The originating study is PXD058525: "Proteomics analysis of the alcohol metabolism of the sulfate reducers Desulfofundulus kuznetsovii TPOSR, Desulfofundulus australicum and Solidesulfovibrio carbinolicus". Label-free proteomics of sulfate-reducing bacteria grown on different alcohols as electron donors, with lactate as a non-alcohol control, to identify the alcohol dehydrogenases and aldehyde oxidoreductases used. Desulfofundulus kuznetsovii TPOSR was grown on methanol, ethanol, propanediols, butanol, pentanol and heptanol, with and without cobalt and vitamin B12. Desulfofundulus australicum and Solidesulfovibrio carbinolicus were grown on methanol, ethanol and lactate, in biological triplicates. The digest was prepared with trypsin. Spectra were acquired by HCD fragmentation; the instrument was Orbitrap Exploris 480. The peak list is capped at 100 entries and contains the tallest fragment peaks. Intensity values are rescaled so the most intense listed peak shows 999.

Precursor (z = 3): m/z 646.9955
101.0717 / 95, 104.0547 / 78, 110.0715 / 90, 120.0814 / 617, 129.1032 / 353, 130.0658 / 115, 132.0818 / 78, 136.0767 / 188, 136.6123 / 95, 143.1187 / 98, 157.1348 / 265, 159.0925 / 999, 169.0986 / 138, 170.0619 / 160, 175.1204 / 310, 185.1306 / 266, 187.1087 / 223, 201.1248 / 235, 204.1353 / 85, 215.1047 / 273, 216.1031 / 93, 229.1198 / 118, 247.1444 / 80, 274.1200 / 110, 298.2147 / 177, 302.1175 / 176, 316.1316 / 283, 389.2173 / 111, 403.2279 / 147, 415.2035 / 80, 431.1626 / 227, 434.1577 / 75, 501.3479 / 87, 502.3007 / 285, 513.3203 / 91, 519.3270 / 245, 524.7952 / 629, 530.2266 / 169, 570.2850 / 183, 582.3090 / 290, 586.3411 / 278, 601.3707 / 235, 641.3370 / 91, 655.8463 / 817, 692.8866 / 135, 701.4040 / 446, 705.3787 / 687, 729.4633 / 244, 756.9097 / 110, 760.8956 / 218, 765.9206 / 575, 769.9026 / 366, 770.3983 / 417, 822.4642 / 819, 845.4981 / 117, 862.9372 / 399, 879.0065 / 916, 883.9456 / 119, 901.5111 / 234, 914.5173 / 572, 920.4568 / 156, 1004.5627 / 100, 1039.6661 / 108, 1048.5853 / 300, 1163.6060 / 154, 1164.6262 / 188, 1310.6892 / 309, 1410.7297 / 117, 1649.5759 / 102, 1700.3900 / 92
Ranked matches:
1. VDWEVFDFGDKVIVDR (99%)
Calculated monoisotopic mass: 1937.9523 Da
Share of listed intensity explained: 53%
Bonds covered: 13 of 15
Precursor neutral mass: 1937.965 Da
What each peak is:
mz,ion
120.0814,Imm-F
159.0925,Imm-W
175.1204,y1
187.1087,a2
201.1248,int EV-CO
215.1047,b2
229.1198,int EV
247.1444,int VF
274.1200,int DW-CO
302.1175,int DW
316.1316,int WE
389.2173,y3
415.2035,int WEV
502.3007,y4
524.7952,y9++
530.2266,b4
582.3090,y10++
601.3707,y5
655.8463,y11++
705.3787,y12++
729.4633,y6
760.8956,y13-H2O++
769.9026,y13++
770.3983,y13++ isotope
862.9372,y14++
901.5111,y8
920.4568,y15++
1048.5853,y9
1163.6060,y10
1310.6892,y11